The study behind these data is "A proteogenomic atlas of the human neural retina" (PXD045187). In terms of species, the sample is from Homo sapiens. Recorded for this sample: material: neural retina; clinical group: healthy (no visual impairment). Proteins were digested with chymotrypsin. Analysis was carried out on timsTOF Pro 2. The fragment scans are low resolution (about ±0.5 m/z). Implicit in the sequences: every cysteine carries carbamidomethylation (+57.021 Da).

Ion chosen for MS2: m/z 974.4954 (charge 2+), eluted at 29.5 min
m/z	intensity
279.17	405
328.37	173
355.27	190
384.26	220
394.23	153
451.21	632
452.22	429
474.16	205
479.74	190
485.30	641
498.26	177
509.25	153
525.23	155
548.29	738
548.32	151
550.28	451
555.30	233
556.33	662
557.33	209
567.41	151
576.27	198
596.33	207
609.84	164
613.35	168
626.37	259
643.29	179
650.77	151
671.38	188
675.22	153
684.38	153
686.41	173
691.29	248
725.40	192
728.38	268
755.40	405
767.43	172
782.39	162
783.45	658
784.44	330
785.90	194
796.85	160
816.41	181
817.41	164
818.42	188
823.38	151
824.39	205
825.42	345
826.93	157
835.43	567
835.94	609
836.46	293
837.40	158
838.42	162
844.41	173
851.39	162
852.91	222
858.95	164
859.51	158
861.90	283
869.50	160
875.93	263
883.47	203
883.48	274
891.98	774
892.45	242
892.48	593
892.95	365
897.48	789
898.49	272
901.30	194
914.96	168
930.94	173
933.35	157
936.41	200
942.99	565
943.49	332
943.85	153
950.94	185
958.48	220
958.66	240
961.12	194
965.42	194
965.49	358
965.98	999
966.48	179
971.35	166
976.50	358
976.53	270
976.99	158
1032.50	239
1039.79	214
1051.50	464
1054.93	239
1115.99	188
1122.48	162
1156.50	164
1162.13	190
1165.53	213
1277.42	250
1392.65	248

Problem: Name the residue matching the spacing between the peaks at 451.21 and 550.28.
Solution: Subtraction gives 99.07, which matches the residue mass of valine (V) (99.07).

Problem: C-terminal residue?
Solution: Methionine, written M.

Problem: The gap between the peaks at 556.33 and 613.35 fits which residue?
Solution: Measured gap 57.02 versus residue mass 57.02: a match to glycine (G).

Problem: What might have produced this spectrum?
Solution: {"VVTNAAGGLNPKFEVGDIM(ox)": "99%"}

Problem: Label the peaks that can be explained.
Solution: 279.17 (y2), 394.23 (y3), 451.21 (y4), 485.30 (b5), 550.28 (y5), 556.33 (b6), 557.33 (b6 iso1), 596.33 (b7-NH3), 613.35 (b7), 783.45 (b9), 784.44 (b9 iso1), 835.43 (b17^2), 891.98 (b18^2), 897.48 (b10), 898.49 (b10 iso1), 965.98 (precursor-H2O^2), 976.50 (b11-H2O), 1051.50 (y9), 1165.53 (y10), 1392.65 (y13)

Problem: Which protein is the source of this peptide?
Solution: Purine nucleoside phosphorylase (PNP, P00491), residues 112 to 130.

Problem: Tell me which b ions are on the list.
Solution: b5, b6, b7, b9, b10, b17 and b18.